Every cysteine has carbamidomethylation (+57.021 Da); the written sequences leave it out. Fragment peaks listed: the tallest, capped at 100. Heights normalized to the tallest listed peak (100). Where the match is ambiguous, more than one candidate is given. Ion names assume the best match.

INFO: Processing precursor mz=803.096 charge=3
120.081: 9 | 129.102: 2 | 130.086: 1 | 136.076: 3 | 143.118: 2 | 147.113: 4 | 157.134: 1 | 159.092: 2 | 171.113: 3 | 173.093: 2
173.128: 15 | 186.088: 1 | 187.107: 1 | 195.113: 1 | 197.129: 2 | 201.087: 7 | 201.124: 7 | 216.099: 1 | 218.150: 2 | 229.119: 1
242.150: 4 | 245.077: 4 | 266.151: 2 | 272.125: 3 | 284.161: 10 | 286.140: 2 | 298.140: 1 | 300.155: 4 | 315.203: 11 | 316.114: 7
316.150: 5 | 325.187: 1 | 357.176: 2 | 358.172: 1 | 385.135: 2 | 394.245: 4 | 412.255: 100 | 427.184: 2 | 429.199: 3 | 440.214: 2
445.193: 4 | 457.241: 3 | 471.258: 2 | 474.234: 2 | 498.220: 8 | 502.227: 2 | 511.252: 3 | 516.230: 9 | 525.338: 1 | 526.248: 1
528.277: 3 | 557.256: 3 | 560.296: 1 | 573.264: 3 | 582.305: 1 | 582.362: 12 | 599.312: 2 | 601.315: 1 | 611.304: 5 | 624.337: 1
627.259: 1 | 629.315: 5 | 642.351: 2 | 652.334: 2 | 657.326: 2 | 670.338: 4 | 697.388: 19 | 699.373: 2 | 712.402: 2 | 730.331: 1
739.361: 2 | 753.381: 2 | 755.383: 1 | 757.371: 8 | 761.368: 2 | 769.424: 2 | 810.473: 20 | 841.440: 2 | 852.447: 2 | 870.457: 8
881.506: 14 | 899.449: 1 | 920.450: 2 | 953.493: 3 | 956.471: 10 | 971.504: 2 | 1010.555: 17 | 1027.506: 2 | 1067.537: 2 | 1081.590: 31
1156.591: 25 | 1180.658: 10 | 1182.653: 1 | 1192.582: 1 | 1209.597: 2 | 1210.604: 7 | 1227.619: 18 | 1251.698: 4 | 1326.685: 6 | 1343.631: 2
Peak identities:
y1: 147.113
y2: 218.150
y3: 315.203
y4: 412.255
y5: 525.338
y6: 582.362
y7: 697.388
y8: 810.473
y9: 881.506
y10: 1010.555
y11: 1081.590
y12: 1180.658
y13: 1251.698
y16^2: 769.424
b2: 201.124
b3: 316.150
b4: 445.193
b5: 516.230
b6: 629.315
b7: 757.371
b8: 870.457
b9: 971.504
b11: 1156.591
b12: 1227.619
b13: 1326.685
y1-18: 129.102
y1-17: 130.086
y4-18: 394.245
b3-18: 298.140
b4-18: 427.184
b5-18: 498.220
b6-18: 611.304
b7-18: 739.361
b8-18: 852.447
b9-18: 953.493
b10-18: 1067.537
b12-17: 1210.604
a2: 173.128
int. AV-28: 143.118
int. AV: 171.113
int. EA-28: 173.093
int. NA: 186.088
int. PP: 195.113
int. EA: 201.087
int. TN: 216.099
int. ID: 229.119
int. LQ: 242.150
int. DE: 245.077
int. PPA: 266.151
int. AEA: 272.125
int. LDG: 286.140
int. VAE: 300.155
int. DEA: 316.114
int. ALDG: 357.176
int. TNAA: 358.172
int. IDEA: 429.199
int. QITN: 457.241
Call: SIDEALQITNAAVAEALDGLPPAK
How sure: very high
Modified residues: none | Explained intensity: 81% | Bonds covered: 21 of 23 | Measured neutral mass: 2406.266 Da | Order not shown by the fragments: S1-I2, N10-A11

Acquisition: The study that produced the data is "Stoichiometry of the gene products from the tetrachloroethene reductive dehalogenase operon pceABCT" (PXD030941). The proteins had been digested by trypsin. The mass spectrometer used for acquisition was Orbitrap Exploris 480.